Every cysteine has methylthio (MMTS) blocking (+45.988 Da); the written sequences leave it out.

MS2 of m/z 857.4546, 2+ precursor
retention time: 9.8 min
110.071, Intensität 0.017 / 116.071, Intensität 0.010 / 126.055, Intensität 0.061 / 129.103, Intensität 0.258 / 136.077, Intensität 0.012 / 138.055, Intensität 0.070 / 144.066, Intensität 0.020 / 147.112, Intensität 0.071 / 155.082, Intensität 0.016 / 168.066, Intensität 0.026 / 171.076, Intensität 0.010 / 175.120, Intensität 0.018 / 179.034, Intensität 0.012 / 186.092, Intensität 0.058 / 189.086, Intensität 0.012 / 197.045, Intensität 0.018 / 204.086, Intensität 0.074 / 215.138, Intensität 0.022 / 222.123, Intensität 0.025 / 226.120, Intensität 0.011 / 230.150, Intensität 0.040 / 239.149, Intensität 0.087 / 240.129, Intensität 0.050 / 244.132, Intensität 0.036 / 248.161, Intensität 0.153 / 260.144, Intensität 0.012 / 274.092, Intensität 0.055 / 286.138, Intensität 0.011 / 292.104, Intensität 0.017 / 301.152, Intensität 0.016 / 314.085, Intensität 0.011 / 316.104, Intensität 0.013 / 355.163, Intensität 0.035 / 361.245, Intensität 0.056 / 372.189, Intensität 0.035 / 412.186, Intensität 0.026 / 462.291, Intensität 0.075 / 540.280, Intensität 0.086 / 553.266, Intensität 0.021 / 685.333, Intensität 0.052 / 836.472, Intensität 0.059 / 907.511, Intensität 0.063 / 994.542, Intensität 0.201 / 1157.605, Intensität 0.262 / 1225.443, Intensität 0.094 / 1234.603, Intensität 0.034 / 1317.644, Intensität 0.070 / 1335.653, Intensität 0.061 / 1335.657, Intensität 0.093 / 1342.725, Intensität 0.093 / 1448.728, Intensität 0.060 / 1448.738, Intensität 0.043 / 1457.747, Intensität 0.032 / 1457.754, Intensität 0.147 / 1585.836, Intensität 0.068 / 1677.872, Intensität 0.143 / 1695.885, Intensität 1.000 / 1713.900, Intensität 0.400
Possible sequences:
1. QKDGKYSASSSLTLTK, probability 0.99
PTMs: none | Formula: C73H124N20O27 | Precursor neutral mass: 1712.895 Da
Explained peaks:
- parent, 1713.900
- y11, 1157.605
- y1-H2O, 129.103
- y10, 994.542
- y2, 248.161
- y13, 1342.725
- b2-H2O, 239.149
- b5-NH3, 540.280
- y4, 462.291
- y1, 147.112
- y15, 1585.836
- y9, 907.511
- b13-H2O, 1335.653
- y8, 836.472
- y3, 361.245
- b14-H2O, 1448.738
- y2-H2O, 230.150
- b3-NH3, 355.163
- b3, 372.189
- b12-H2O, 1234.603
- y14, 1457.747
- b4-NH3, 412.186
- KDG internal, 301.152
- immonium Y, 136.077

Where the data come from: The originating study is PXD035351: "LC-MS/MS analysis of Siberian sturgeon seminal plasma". Organism(s): Acipenser baerii. Sample conditions: material: seminal plasma; treatment: LH-RH injection. Proteolysis was carried out with trypsin. What were the spectra measured on? Orbitrap Exploris 480.